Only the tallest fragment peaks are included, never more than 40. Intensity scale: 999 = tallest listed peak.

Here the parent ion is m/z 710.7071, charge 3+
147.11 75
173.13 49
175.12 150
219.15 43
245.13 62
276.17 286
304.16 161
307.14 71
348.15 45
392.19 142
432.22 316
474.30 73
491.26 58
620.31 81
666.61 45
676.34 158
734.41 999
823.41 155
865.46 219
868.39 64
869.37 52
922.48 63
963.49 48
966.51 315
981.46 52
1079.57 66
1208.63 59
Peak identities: {"y1+": 175.12, "y4+": 474.30, "y6+": 734.41, "y7+": 865.46, "y8+": 966.51, "y10+": 1208.63, "b2+": 304.16, "b3+": 432.22, "b5+": 676.34, "b6+": 823.41, "b7+": 922.48, "a2+": 276.17, "internal PF": 245.13, "internal PYS": 348.15, "internal PFF": 392.19, "internal PFFV": 491.26, "internal PFFVE": 620.31}
Top candidate: [Carbamidomethyl]-VFQPFFVELTMPYSVIR
Reliability: 0.75
Could also be: n/a

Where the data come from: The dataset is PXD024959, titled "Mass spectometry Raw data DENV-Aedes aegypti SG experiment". The study covers Aedes aegypti and Dengue virus. The enzyme used for digestion was trypsin.